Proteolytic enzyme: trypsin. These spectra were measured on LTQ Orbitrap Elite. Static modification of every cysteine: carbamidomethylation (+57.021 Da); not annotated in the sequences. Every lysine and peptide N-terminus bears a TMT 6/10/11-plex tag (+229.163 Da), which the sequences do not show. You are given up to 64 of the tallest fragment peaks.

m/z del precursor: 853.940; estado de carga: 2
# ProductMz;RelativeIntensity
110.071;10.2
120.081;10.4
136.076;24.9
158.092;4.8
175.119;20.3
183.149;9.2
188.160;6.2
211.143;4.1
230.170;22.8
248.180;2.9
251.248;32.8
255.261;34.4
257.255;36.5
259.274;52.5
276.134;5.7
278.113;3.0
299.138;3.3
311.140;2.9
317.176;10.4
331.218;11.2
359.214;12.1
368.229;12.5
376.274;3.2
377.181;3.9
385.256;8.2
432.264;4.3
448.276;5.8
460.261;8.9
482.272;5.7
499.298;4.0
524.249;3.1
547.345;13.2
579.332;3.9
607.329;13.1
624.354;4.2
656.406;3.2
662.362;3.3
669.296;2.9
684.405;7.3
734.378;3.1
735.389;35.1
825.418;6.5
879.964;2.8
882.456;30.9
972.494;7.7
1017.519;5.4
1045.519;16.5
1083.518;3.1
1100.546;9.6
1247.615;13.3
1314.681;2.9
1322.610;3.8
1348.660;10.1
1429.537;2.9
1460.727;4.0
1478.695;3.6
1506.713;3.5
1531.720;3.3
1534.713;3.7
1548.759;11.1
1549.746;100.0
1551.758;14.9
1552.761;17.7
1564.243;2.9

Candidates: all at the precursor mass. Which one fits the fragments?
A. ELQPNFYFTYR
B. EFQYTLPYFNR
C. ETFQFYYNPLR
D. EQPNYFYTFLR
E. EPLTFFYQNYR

ETFQFYYNPLR, choice C. Series b and y, matched ions: 3 for A, 3 for B, 15 for C, 3 for D and 3 for E.

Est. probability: 99%
Fragment assignments: 735.389 b4+ | 882.456 b5+ | 136.076 imm. Y | 230.170 whole tag | 175.119 y1+ | 1045.519 b6+ | 1247.615 y9+ | 607.329 b3+ | 368.229 y3-NH3+ | 359.214 b1+ | 331.218 a1+ | 120.081 imm. F | 1348.660 y10+ | 1100.546 y8+ | 460.261 b2+ | 385.256 y3+ | 972.494 y7+ | 825.418 y6+ | 482.272 y4-NH3+ | 1017.519 a6+ | 158.092 y1-NH3+ | 432.264 a2+ | 499.298 y4+ | 579.332 a3+ | 377.181 TFQ internal | 662.362 y5+ | 1083.518 y8-NH3+ | 524.249 TFQF internal